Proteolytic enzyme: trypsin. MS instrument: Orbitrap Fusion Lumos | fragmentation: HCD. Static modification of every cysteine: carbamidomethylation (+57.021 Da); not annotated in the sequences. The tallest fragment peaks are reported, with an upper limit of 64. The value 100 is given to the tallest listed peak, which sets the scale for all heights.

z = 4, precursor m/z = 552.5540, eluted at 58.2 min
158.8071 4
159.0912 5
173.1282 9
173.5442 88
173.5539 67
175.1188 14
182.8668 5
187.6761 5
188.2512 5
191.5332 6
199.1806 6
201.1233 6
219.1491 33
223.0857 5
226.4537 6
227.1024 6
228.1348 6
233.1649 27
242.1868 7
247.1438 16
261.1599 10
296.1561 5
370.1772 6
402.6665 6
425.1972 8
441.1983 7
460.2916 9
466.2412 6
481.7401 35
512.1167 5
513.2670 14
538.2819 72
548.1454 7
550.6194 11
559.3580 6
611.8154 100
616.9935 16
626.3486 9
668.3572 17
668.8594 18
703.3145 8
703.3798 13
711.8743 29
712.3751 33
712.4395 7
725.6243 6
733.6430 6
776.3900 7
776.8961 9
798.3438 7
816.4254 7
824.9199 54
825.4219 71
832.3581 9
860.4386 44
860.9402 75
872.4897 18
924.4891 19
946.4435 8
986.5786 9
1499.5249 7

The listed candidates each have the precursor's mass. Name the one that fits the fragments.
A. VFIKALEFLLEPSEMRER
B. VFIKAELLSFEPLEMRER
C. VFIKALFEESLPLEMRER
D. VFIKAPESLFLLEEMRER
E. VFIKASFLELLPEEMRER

D, which is VFIKAPESLFLLEEMRER. How many b and y ions does each candidate match? 8 for A, 8 for B, 8 for C, 16 for D and 10 for E.

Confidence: very high, 99%
Labelled peaks: 611.8154 [y9++]; 860.9402 [y14++ iso1]; 538.2819 [y8++]; 825.4219 [y13++ iso1]; 824.9199 [y13++]; 860.4386 [y14++]; 481.7401 [y7++]; 712.3751 [y11++ iso1]; 219.1491 [a2+]; 711.8743 [y11++]; 233.1649 [FI-CO internal]; 924.4891 [y15++]; 668.8594 [y10++ iso1]; 872.4897 [b8+]; 668.3572 [y10++]; 247.1438 [b2+]; 175.1188 [y1+]; 703.3798 [y17+++]; 261.1599 [FI internal]; 832.3581 [y6-NH3+]; 173.1282 [SL-CO internal]; 776.8961 [y12++ iso1]; 460.2916 [FIKA internal]; 425.1972 [y6++]; 703.3145 [y5-NH3+]; 242.1868 [IK internal]; 776.3900 [y12++]; 559.3580 [b5+]; 201.1233 [SL internal]; 227.1024 [PE internal]; 296.1561 [y4++]